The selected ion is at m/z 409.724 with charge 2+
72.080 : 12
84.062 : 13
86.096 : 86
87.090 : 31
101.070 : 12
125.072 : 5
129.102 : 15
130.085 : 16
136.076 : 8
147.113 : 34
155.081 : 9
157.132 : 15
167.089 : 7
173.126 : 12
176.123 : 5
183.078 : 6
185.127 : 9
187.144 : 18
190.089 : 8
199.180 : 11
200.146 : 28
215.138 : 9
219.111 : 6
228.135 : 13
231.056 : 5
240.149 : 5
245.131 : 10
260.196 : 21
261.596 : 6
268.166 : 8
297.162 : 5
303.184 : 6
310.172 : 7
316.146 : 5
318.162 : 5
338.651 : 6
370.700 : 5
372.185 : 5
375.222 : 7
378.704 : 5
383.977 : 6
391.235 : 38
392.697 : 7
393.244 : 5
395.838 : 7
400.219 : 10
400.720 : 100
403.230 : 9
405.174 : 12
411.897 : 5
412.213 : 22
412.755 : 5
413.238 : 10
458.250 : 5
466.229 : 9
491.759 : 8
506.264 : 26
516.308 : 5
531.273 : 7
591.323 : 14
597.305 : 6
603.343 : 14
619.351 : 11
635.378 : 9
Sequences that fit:
* QALDMLK 0.95
PTMs: none
Elemental formula: C35H63N9O11S
Bond coverage: 5 of 6
Taxon: Methylotuvimicrobium alcaliphilum
Fragment ions: 86.10 is immonium L/I | 101.07 is a1 | 129.10 is y1-H2O | 130.09 is y1-NH3 | 147.11 is y1 | 157.13 is internal AL-CO | 183.08 is b2-NH3 | 185.13 is internal AL | 245.13 is internal ML | 260.20 is y2 | 310.17 is y5 2+ | 391.24 is y3 | 400.72 is prec-H2O 2+ | 506.26 is y4 | 619.35 is y5

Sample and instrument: The sample comes from Methylotuvimicrobium alcaliphilum 20Z. Sample conditions: material: cells; medium: Pi medium with methane. Protease: trypsin. Instrument = 6550 iFunnel Q-TOF LC/MS.